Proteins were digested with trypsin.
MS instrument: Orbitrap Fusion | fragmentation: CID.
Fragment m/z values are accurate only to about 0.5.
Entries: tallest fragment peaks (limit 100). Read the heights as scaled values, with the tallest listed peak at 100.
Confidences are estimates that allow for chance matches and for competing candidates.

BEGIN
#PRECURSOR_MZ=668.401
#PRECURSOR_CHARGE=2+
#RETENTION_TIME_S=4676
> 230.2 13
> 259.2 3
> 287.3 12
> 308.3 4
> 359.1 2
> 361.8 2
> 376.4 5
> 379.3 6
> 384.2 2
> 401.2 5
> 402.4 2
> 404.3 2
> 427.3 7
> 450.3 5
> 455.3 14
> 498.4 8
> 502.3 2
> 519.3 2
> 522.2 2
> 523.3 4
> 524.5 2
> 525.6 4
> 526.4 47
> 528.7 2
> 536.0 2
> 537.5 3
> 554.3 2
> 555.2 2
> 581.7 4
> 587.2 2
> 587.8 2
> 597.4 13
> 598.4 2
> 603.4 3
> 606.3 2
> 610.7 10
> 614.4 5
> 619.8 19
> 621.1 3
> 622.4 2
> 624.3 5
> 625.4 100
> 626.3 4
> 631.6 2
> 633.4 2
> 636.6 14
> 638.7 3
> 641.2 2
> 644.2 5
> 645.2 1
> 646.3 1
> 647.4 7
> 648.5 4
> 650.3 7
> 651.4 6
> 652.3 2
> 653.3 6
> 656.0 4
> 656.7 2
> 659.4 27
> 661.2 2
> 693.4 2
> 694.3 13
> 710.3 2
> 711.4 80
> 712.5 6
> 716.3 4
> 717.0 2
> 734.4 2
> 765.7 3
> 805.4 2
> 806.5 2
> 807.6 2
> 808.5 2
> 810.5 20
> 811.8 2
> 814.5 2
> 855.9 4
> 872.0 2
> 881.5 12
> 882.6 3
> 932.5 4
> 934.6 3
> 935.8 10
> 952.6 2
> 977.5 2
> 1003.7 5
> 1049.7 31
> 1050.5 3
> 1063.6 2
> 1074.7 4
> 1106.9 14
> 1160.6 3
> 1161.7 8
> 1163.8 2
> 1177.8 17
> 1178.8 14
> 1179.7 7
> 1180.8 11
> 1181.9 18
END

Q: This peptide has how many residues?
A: Peptide length = 12 residues.

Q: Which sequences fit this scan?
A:
1) (tmt)-GPAAVPPLAASR, very high, 99%

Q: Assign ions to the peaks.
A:
* 259.2 = a(1)
* 287.3 = b(1)
* 404.3 = y(4)
* 427.3 = a(3)
* 455.3 = b(3)
* 498.4 = a(4)
* 526.4 = b(4)
* 597.4 = a(5) or y(6)-NH3
* 614.4 = y(6)
* 625.4 = b(5)
* 626.3 = b(5) isotope
* 659.4 = prec-H2O++
* 711.4 = y(7)
* 712.5 = y(7) isotope
* 810.5 = y(8)
* 881.5 = y(9)
* 882.6 = y(9) isotope
* 932.5 = b(8)
* 934.6 = y(10)-H2O
* 1003.7 = b(9)
* 1049.7 = y(11)
* 1050.5 = y(11) isotope
* 1074.7 = b(10)
* 1161.7 = b(11)

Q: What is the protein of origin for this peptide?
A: Cation efflux protein transmembrane domain-containing protein (PAPYR_6165, A0ABQ8UG05), residues 153 to 164.